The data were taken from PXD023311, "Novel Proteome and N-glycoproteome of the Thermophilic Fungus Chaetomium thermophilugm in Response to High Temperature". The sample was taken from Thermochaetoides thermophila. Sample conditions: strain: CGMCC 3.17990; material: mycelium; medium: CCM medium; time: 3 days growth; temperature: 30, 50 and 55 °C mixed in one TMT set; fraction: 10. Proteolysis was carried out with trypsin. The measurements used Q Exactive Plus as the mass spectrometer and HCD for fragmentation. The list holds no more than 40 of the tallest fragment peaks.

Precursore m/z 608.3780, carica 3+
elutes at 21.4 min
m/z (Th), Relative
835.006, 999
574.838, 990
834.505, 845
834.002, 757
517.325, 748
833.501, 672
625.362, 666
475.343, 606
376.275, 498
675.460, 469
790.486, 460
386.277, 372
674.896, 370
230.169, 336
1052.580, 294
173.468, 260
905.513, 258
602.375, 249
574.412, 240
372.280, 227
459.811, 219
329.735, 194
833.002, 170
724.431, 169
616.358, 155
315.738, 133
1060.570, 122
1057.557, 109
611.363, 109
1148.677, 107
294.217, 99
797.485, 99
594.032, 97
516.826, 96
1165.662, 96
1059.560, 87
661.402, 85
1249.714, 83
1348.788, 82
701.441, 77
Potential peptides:
1. (tmt)-K(tmt)AIFDDTVVK(tmt) (prob. 0.99)
PTMs: a TMT 6/10/11-plex tag on the N-terminus, a TMT 6/10/11-plex tag on K1 and a TMT 6/10/11-plex tag on K10
Formula: C76[13C]12H146N15[15N]3O22
Theoretical neutral mass: 1822.1173 Da
Protein match: Putative SCP160 protein (CTHT_0044100, G0S906)
Position in protein: 927-936
Precursor neutral mass: 1822.112 Da
Assignments: 574.838: b6++ | 517.325: b5++ | 625.362: b7++ | 475.343: y2 | 376.275: y1 | 675.460: y4 | 790.486: y5 | 386.277: b3++ | 674.896: b8++ | 230.169: intact tag | 1052.580: y7 | 905.513: y6 | 602.375: precursor-H2O+++ | 574.412: y3 | 459.811: b4++ | 329.735: b2++ | 724.431: b9++ | 616.358: b7-H2O++ | 1148.677: b6 | 294.217: b1++ | 1165.662: y8 | 1249.714: b7 | 1348.788: b8